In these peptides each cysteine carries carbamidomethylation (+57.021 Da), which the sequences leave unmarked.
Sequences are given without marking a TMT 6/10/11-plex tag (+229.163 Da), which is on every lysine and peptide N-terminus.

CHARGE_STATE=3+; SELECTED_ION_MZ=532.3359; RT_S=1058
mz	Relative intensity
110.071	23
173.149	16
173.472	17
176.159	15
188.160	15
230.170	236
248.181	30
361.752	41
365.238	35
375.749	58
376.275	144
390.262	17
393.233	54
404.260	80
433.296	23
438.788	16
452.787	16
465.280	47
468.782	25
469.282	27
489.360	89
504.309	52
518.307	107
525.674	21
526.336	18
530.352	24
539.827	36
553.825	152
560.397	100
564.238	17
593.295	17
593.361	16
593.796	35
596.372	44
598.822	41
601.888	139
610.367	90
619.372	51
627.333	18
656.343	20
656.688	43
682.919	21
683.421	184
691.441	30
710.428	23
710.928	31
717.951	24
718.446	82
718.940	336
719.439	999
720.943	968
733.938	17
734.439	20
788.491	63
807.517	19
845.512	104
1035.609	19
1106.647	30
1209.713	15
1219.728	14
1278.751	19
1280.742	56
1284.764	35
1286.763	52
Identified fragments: 376.275 (y1), 489.360 (y2), 560.397 (y3), 691.441 (y4), 788.491 (y5), 845.512 (y6), 601.888 (y7^2), 393.233 (b1), 375.749 (b2^2), 807.517 (b3), 404.260 (b3^2), 452.787 (b4^2), 1035.609 (b5), 518.307 (b5^2), 1106.647 (b6), 553.825 (b6^2), 1219.728 (b7), 610.367 (b7^2), 365.238 (a1), 526.336 (prec-18^3), 230.170 (whole tag)
Leading candidate: YKGPMAIK - confident, 99%
Mods: only the fixed ones; Formula: C66[13C]12H130N13[15N]3O16S; Precursor error: -1.6 ppm; Explained intensity: 31%; Bonds covered: 7 of 7; From protein: Presequence translocated-associated motor subunit PAM17 (CTHT_0055970, G0SC53); Protein positions: 206-213; Species: Chaetomium thermophilum; Observed mass: 1593.986 Da; Order not fixed by the main ion series: none

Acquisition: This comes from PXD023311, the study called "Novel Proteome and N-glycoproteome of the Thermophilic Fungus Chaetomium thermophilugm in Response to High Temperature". The sample was prepared from Thermochaetoides thermophila. The sample: strain: CGMCC 3.17990; material: mycelium; medium: CCM medium; time: 3 days growth; temperature: 30, 50 and 55 °C mixed in one TMT set; fraction: 15. For digestion, trypsin was used. Fragmentation by HCD; spectra measured on Q Exactive Plus.